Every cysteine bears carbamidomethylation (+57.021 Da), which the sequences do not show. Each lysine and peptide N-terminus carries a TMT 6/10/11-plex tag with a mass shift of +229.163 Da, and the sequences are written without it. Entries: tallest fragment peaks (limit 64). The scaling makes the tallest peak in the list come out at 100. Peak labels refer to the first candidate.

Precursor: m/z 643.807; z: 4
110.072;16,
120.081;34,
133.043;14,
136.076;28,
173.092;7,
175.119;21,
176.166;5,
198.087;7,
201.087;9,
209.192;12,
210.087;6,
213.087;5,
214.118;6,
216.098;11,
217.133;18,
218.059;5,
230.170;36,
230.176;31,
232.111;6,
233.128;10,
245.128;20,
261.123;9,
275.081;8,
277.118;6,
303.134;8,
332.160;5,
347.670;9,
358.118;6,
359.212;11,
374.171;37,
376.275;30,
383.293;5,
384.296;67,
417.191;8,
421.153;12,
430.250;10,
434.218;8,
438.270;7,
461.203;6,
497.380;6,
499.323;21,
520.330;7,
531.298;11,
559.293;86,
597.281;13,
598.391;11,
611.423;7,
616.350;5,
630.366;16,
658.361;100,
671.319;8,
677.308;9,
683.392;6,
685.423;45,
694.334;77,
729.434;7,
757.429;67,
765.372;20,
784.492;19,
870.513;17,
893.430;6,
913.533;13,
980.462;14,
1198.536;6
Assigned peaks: 175.119 (y1) | 434.218 (y3) | 597.281 (y4) | 694.334 (y5) | 347.670 (y5^2+) | 765.372 (y6) | 893.430 (y7) | 980.462 (y8) | 1198.536 (y10) | 359.212 (b1) | 430.250 (b2) | 559.293 (b3) | 658.361 (b4) | 757.429 (b5) | 870.513 (b6) | 417.191 (y3-NH3) | 677.308 (y5-NH3) | 531.298 (a3) | 630.366 (a4) | 729.434 (a5) | 173.092 (internal-AE-CO) | 198.087 (internal-SQ-H2O) | 201.087 (internal-AE) | 216.098 (internal-SQ) | 218.059 (internal-CG) | 233.128 (internal-PY-CO) | 261.123 (internal-PY) | 275.081 (internal-CGG) | 332.160 (internal-APY) | 421.153 (internal-PYC) | 133.043 (immonium C(cam)) | 136.076 (immonium Y) | 230.170 (intact tag)
Likeliest peptide: EAEVVLCGGTESMSQAPYCVR
Match probability: 0.99
Calculated mass: 2571.1970 Da; Bond coverage: 14 of 20; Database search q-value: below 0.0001; Protein: 3-ketoacyl-CoA thiolase, mitochondrial (ACAA2, P42765); Protein positions: 110-130; Measured neutral mass: 2571.199 Da; Residues whose order the peaks leave open: C7-E11, S12-M13, C19-V20

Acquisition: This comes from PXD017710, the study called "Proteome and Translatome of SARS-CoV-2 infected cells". Sample origin: Homo sapiens. Proteins were proteolysed with trypsin. MS instrument: Q Exactive HF | fragmentation: HCD.